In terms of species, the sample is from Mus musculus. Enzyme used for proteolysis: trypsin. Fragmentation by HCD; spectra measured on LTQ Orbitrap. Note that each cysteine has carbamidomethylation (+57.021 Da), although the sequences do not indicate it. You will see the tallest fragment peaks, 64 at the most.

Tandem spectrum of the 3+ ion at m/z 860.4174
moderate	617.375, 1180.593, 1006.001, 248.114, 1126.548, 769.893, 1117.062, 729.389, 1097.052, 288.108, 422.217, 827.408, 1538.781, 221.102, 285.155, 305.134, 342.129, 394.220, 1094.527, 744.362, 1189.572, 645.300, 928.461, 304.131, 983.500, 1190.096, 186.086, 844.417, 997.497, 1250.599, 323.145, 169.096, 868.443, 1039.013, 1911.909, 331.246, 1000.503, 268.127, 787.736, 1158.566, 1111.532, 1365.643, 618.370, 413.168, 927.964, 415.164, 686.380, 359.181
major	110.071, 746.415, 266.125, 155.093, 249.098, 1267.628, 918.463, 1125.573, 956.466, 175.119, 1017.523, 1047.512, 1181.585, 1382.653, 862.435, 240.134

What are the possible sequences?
{"HQGVM[+15.9949]VGMGQK[+28.0313]DSYVGDEAQSK[+28.0313]R": 0.90}

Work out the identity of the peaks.
m/z 110.071: imm. H
m/z 175.119: y1
m/z 186.086: internal-QG
m/z 248.114: b2-H2O
m/z 249.098: b2-NH3
m/z 266.125: b2
m/z 285.155: internal-QGV
m/z 304.131: internal-GVM[+15.9949]
m/z 305.134: b3-H2O
m/z 323.145: b3
m/z 331.246: y2
m/z 394.220: a4
m/z 422.217: b4
m/z 617.375: y5
m/z 729.389: y6-NH3
m/z 746.415: y6
m/z 769.893: y13++
m/z 844.417: y7-NH3
m/z 862.435: y15++
m/z 918.463: y8
m/z 956.466: y17++
m/z 1000.503: y9-NH3
m/z 1006.001: y18++
m/z 1017.523: y9
m/z 1180.593: y10
m/z 1250.599: y11-NH3
m/z 1267.628: y11
m/z 1382.653: y12
m/z 1538.781: y13
m/z 1911.909: y17